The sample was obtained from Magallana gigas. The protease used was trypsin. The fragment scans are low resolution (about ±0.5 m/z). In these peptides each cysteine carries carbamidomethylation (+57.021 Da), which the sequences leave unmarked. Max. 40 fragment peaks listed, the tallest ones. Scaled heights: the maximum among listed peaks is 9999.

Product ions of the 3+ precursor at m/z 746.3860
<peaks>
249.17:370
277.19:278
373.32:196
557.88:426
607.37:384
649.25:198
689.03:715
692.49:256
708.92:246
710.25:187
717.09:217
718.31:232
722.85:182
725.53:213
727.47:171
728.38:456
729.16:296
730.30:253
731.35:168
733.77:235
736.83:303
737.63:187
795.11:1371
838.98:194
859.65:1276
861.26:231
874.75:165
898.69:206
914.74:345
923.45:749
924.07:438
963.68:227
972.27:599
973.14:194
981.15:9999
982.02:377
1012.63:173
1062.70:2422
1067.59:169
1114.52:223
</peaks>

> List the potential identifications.
IYDQEVLYVGDHIFGDILK, probability 99%

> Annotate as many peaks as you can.
692.49: y6+; 1114.52: y10+; 557.88: y10++; 607.37: y11++; 689.03: y12++; 795.11: y14++; 859.65: y15++; 923.45: y16++; 981.15: y17++; 1062.70: y18++; 277.19: b2+; 649.25: b5+; 861.26: b7+; 717.09: b12++; 249.17: a2+